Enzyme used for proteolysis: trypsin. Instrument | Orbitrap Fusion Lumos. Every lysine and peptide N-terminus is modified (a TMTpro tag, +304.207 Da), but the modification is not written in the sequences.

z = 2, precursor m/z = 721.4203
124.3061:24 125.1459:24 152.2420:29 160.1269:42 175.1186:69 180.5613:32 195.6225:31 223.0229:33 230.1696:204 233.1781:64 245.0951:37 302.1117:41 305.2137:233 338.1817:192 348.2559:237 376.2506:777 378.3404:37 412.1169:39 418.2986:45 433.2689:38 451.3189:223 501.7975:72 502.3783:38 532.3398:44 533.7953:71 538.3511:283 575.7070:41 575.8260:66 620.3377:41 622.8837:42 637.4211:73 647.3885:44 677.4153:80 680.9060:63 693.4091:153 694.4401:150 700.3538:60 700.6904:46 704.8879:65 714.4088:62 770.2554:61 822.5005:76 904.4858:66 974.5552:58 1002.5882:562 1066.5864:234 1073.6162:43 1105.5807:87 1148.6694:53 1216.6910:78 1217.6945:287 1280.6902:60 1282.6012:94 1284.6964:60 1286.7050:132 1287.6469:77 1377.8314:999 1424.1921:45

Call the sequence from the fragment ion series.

The 2+ precursor at m/z 721.4203 corresponds to a neutral mass of 1440.826 Da.

y series, read from the C-terminus, beginning at water plus a proton (19.018):
y1 451.3189: +432.3011 = K(+304.21)
y2 538.3511: +87.0322 = S
y3 637.4211: +99.0700 = V
y4 694.4401: +57.0190 = G
y5 822.5005: +128.0604 = Q
y7 1066.5864: +244.0859 = a gap consistent with D + E, or M(+15.99) + P
From: last y ion; to: whole peptide (MH+); difference: 375.25 = A with the terminal +304.21

b ions read from the N-terminal end; the starting point is a proton (1.007):
b1 376.2506: +375.2433 = A with the terminal +304.21
b3 620.3377: +244.0871 = a gap consistent with D + E, or M(+15.99) + P
b ion 904.4858: +284.1481 = a gap consistent with Q + R
Interval from the last b ion to the full peptide (MH+ less H2O): 519.34 = a gap consistent with K(+304.21) + S

What the steps support is A{244.0871}QGVSK; they leave the rest open.

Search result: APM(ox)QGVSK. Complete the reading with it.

PM(ox) weighs 244.088, for the gap of 244.0871.
Whole peptide: calculated 1440.826 Da, measured 1440.826.

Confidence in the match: secure
Fragment ions:
305.2137 whole tag
348.2559 a(1)
376.2506 b(1)
451.3189 y(1)
501.7975 y(7)-CH4SO^2
533.7953 y(7)^2
538.3511 y(2)
620.3377 b(3)
637.4211 y(3)
677.4153 y(4)-NH3
694.4401 y(4)
822.5005 y(5)
904.4858 b(6)
1002.5882 y(7)-CH4SO
1066.5864 y(7)